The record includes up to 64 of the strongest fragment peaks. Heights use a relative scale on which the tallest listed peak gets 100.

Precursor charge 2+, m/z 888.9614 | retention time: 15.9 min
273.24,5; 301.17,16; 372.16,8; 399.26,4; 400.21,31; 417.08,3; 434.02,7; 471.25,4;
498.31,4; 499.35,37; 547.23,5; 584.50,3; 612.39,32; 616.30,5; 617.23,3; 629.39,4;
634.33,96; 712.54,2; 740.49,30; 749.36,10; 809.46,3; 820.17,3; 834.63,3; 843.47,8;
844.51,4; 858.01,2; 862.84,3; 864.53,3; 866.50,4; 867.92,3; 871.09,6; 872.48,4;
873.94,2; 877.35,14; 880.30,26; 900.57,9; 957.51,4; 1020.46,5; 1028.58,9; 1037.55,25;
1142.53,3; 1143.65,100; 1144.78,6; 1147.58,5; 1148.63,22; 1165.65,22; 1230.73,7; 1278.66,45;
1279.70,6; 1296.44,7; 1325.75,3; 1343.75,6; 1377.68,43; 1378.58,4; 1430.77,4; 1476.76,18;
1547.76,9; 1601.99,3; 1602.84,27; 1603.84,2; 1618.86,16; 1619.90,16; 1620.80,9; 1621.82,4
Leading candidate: [TMT6plex]-AVVLQC[Carbamidomethyl]GADSLSGDR
Est. probability: 99%
Monoisotopic mass: 1775.9039 Da
Mass error: +2.5 ppm
Share of listed intensity explained: 81%
Cleavages seen: 13 of 14
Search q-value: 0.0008
From protein: Histone deacetylase 2 (HDAC2, Q92769)
Taxon: Homo sapiens
Precursor neutral mass: 1775.908 Da
Assigned peaks: 273.24 a1, 301.17 b1, 372.16 a2, 400.21 b2, 499.35 b3, 547.23 y5, 584.50 a4, 612.39 b4, 616.30 y6-H2O, 634.33 y6, 712.54 a5, 740.49 b5, 749.36 y7, 872.48 a6, 877.35 y9, 880.30 precursor-H2O(2+), 900.57 b6, 957.51 b7, 1020.46 y10-NH3, 1028.58 b8, 1037.55 y10, 1143.65 b9, 1144.78 b9 13C, 1147.58 y11-H2O, 1165.65 y11, 1230.73 b10, 1278.66 y12, 1279.70 y12 13C, 1325.75 b11-H2O, 1343.75 b11, 1377.68 y13, 1378.58 y13 13C, 1430.77 b12, 1476.76 y14, 1602.84 b14, 1603.84 b14 13C

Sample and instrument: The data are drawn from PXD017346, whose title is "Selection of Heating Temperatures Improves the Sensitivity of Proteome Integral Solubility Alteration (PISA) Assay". The sample analysed here came from Homo sapiens. The sample: material: cell line lysate. Cleaved with trypsin. Instrument used: Orbitrap Fusion. Fragmentation used: CID. Fragment m/z values are accurate only to about 0.5.